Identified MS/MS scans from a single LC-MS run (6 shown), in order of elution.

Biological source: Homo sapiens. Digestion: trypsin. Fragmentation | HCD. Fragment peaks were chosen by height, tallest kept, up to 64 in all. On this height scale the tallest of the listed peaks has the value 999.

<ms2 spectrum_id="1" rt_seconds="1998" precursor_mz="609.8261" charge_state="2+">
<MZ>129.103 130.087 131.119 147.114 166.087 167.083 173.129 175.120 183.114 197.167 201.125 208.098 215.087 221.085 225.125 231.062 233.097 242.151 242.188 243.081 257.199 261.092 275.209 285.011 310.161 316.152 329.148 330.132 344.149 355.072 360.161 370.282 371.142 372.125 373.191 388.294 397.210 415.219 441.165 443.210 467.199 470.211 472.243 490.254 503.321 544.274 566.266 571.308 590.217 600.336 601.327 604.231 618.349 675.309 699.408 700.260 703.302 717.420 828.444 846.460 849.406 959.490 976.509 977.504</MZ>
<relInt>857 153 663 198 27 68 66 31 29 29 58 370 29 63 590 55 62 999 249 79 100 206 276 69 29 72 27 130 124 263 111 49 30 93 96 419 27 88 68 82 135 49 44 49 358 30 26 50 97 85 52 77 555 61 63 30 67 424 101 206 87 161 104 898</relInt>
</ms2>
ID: LQMEVN[+0.9840]DIKK, probability 0.99
From protein: SH3 domain-containing kinase-binding protein 1 (SH3KBP1, Q96B97); Taxon: Homo sapiens; Order not shown by the fragments: L1-Q2
Labelled peaks:
147.114 y1
275.209 y2
388.294 y3
503.321 y4
618.349 y5
717.420 y6
846.460 y7
977.504 y8
242.151 b2
373.191 b3
129.103 y1-H2O
130.087 y1-NH3
257.199 y2-H2O
370.282 y3-H2O
600.336 y5-H2O
601.327 y5-NH3
699.408 y6-H2O
828.444 y7-H2O
415.219 y7-NH3 2+
959.490 y8-H2O
544.274 y9-H2O 2+
225.125 b2-NH3
231.062 int. N[+0.9840]D
233.097 int. ME-CO
242.188 int. IK
243.081 int. ME-H2O
261.092 int. ME
330.132 int. VN[+0.9840]D
344.149 int. EVN[+0.9840]
360.161 int. MEV
472.243 int. N[+0.9840]DIK

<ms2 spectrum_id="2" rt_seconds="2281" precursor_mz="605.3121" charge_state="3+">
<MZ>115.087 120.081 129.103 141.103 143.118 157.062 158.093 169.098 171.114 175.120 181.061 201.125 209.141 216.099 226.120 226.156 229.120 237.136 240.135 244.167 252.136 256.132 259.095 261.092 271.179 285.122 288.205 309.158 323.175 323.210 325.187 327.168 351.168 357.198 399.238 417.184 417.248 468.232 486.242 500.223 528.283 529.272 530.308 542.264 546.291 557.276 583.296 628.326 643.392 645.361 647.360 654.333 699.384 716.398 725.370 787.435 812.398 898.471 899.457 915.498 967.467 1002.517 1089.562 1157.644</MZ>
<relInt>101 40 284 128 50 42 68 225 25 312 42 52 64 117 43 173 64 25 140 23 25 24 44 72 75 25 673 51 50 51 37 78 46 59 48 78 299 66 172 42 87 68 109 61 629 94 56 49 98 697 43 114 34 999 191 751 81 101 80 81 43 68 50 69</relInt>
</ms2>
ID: PKMEPAASSQAAVEELR, probability 0.99
From protein: SH3 domain-containing kinase-binding protein 1 (SH3KBP1, Q96B97); Taxon: Homo sapiens; Order not shown by the fragments: P1-K2
Labelled peaks:
175.120 y1
288.205 y2
417.248 y3
546.291 y4
645.361 y5
716.398 y6
787.435 y7
915.498 y8
1089.562 y10
226.156 b2
357.198 b3
486.242 b4
583.296 b5
654.333 b6
725.370 b7
812.398 b8
158.093 y1-NH3
271.179 y2-NH3
399.238 y3-H2O
528.283 y4-H2O
898.471 y8-NH3
468.232 b4-H2O
141.103 int. PA-CO
143.118 int. AV-CO
169.098 int. PA
171.114 int. AV
201.125 int. VE-CO
216.099 int. SQ
229.120 int. VE
240.135 int. PAA
259.095 int. EE
261.092 int. ME
327.168 int. PAAS
542.264 int. PAASSQ

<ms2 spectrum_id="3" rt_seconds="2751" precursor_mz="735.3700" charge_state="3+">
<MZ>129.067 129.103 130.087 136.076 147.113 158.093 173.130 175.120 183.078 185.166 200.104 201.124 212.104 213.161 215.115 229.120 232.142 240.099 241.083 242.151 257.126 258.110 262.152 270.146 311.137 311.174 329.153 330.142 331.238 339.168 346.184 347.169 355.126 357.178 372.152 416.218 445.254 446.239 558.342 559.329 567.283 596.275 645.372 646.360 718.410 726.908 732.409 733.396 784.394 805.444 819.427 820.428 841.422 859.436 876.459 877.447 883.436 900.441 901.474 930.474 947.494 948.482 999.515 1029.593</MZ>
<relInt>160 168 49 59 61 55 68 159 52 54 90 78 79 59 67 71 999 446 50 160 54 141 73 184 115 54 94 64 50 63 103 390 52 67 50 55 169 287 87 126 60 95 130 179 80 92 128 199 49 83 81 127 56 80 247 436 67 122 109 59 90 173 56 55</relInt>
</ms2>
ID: SSLQQENLVEQAGSSSLVN[+0.9840]GR, probability 0.99
From protein: MICAL-like protein 1 (MICALL1, Q8N3F8); Taxon: Homo sapiens; Order not shown by the fragments: S1-Q4, Q5-L8, E10-Q11
Labelled peaks:
175.120 y1
232.142 y2
347.169 y3
446.239 y4
559.329 y5
646.360 y6
733.396 y7
820.428 y8
877.447 y9
948.482 y10
416.218 b4
900.441 b8
999.515 b9
158.093 y1-NH3
215.115 y2-NH3
330.142 y3-NH3
859.436 y9-H2O
930.474 y10-H2O
270.146 b3-H2O
883.436 b8-NH3
129.067 int. AG
173.130 int. SL-CO
185.166 int. LV-CO
200.104 int. QA
201.124 int. SL
213.161 int. LV
229.120 int. VE
240.099 int. QE-H2O
242.151 int. LQ
257.126 int. QQ
258.110 int. QE
339.168 int. ENL-H2O
357.178 int. ENL
372.152 int. QEN

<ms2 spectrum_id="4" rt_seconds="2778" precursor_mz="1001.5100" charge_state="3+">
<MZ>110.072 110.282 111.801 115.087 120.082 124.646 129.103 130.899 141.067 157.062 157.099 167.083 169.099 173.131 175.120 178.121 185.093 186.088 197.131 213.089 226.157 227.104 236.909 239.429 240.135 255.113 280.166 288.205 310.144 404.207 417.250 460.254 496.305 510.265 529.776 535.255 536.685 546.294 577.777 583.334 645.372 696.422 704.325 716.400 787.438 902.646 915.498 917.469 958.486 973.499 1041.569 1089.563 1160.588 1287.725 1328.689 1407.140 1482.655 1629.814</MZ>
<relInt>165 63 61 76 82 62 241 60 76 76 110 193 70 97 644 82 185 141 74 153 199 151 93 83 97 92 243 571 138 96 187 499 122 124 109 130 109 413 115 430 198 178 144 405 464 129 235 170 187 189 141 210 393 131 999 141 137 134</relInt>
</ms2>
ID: ANSPSLFGTEGKPKMEPAASSQAAVEELR, probability 0.90
From protein: SH3 domain-containing kinase-binding protein 1 (SH3KBP1, Q96B97); Taxon: Homo sapiens; Order not shown by the fragments: A1-N2, S3-E16, P17-A19, A24-V25
Labelled peaks:
175.120 y1
288.205 y2
417.250 y3
546.294 y4
716.400 y6
787.438 y7
915.498 y8
1089.563 y10
1328.689 y13
186.088 b2
255.113 b3-H2O
157.099 int. SP-CO
167.083 int. SP-H2O
169.099 int. PA
185.093 int. SP
226.157 int. KP
227.104 int. EP
240.135 int. PAA
120.082 imm F

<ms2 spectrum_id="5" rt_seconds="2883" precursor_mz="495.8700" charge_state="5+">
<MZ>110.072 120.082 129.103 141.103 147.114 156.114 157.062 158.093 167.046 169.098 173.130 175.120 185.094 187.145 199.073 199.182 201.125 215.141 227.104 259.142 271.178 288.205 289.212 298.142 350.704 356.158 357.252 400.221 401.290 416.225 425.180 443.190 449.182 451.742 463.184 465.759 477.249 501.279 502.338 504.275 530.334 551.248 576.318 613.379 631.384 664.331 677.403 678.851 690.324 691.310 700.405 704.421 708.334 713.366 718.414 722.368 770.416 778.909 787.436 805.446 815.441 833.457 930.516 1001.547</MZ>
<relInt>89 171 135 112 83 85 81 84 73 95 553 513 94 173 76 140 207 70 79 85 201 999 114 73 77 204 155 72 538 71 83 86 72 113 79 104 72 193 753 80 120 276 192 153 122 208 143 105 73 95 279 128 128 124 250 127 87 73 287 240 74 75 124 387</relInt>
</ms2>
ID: APEKPLHEVPSGNSLLSSETILR selected as M+1, probability 0.85; another sequence or form, probability 0.15
From protein: SH3 domain-containing kinase-binding protein 1 (SH3KBP1, Q96B97); Taxon: Homo sapiens; Order not shown by the fragments: A1-P2, K4-E8, P10-N13
Labelled peaks:
175.120 y1
288.205 y2
401.290 y3
502.338 y4
631.384 y5
718.414 y6
805.446 y7
169.098 b2
298.142 b3
451.742 b8 2+
1001.547 b9
501.279 b9 2+
678.851 b13 2+
722.368 b14 2+
778.909 b15 2+
158.093 y1-NH3
271.178 y2-NH3
700.405 y6-H2O
350.704 y6-H2O 2+
787.436 y7-H2O
713.366 b14-H2O 2+
141.103 a2
173.130 int. SL-CO
185.094 int. PS
187.145 int. TI-CO
201.125 int. SL
215.141 int. TI
227.104 int. PE
356.158 int. PSGN
443.190 int. PSGNS
477.249 int. PLHE
576.318 int. PLHEV
110.072 imm H

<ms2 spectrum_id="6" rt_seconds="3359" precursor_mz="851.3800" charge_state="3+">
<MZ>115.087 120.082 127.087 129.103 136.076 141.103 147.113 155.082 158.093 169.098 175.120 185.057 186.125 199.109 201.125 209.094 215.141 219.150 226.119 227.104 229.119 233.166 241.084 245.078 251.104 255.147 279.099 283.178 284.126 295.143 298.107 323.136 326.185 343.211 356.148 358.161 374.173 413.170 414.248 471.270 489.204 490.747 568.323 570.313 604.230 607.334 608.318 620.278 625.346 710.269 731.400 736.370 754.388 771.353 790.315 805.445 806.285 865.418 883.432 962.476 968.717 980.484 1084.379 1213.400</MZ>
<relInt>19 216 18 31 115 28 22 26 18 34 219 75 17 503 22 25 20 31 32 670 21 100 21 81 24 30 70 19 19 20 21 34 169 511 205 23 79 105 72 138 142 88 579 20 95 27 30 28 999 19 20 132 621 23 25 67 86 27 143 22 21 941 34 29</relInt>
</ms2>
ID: LFPEFDDSDYDEVPEEGPGAPAR, probability 0.90
From protein: Arf-GAP with Rho-GAP domain, ANK repeat and PH domain-containing protein 1 (ARAP1, Q96P48); Taxon: Homo sapiens; Order not shown by the fragments: L1-V13, P21-A22
Labelled peaks:
175.120 y1
343.211 y3
414.248 y4
471.270 y5
568.323 y6
625.346 y7
754.388 y8
883.432 y9
980.484 y10
490.747 y10 2+
158.093 y1-NH3
326.185 y3-NH3
608.318 y7-NH3
865.418 y9-H2O
962.476 y10-H2O
233.166 a2
127.087 int. GP-CO
141.103 int. AP-CO
155.082 int. GP
169.098 int. AP
199.109 int. PE-CO
201.125 int. EV-CO
209.094 int. PE-H2O
226.119 int. PGA
227.104 int. PE
229.119 int. EV
245.078 int. DE
251.104 int. DY-CO
279.099 int. DY
284.126 int. EGP
356.148 int. PEE
374.173 int. FPE
413.170 int. PEEG
489.204 int. PEFD
604.230 int. PEFDD
120.082 imm F
136.076 imm Y